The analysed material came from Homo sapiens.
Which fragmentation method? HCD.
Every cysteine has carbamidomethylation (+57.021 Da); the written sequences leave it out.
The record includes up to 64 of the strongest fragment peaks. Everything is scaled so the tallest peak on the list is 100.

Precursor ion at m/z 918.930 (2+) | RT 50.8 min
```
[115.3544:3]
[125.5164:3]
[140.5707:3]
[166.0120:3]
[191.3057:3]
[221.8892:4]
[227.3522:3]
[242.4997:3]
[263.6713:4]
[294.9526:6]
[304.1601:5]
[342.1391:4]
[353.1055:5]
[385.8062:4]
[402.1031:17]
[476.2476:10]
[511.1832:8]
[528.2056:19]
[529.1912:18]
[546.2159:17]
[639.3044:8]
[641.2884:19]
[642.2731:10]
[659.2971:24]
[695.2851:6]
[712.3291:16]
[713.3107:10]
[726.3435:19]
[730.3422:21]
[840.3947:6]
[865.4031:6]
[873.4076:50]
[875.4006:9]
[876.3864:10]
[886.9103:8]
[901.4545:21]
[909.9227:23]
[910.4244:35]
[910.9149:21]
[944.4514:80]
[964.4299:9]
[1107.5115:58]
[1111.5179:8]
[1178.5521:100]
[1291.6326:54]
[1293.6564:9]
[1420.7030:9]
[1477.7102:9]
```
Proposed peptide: TGSNGEIAYAFSYATER
P(correct): 0.99
Mods: none
Chemical formula: C80H117N21O29
Intensity explained: 80%
Backbone bonds with an ion: 10 of 16
Stretches of unproven order: T1-N4, G5-E6, A14-T15, E16-R17
Ions assigned:
1178.5521 → y10
944.4514 → y8
1107.5115 → y9
1291.6326 → y11
873.4076 → y7
910.4244 → parent-NH3²⁺
659.2971 → b7
909.9227 → parent-H2O²⁺
730.3422 → b8
726.3435 → y6
641.2884 → b7-H2O
528.2056 → b6-H2O
529.1912 → b6-NH3
546.2159 → b6
712.3291 → b8-H2O
876.3864 → b9-NH3
713.3107 → b8-NH3
642.2731 → b7-NH3
476.2476 → y4
875.4006 → b9-H2O
964.4299 → b10
1477.7102 → y13
639.3044 → y5
1111.5179 → b11
304.1601 → y2
342.1391 → b4-H2O